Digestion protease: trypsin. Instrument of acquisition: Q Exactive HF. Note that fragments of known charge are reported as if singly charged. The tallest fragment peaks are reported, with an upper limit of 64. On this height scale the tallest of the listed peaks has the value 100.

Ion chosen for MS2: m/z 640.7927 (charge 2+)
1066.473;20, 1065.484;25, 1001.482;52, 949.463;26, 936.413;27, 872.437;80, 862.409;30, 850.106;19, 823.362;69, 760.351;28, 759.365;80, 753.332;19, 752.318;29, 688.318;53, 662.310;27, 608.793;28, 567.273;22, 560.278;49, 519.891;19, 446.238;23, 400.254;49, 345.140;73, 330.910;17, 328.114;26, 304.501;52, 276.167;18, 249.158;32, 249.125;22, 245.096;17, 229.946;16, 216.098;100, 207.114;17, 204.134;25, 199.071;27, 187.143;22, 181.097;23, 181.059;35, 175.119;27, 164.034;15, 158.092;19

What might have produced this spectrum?
1) SQELAAM[Oxidation]EETR [0.99]

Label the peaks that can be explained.
* 158.092 = y1-NH3
* 175.119 = y1
* 199.071 = b2-NH3
* 216.098 = b2
* 276.167 = y2
* 328.114 = b3-NH3
* 345.140 = b3
* 608.793 = prec-CH4SO^2
* 752.318 = y6
* 759.365 = y7-CH4SO
* 823.362 = y7
* 1001.482 = y9-CH4SO
* 1065.484 = y9

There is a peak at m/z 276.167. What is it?
At m/z 276.167: y2, corresponding to the last 2 residues (TR), charge 1+.

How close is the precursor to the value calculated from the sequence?
Against the calculated m/z of 640.7930, the error is -0.5 ppm.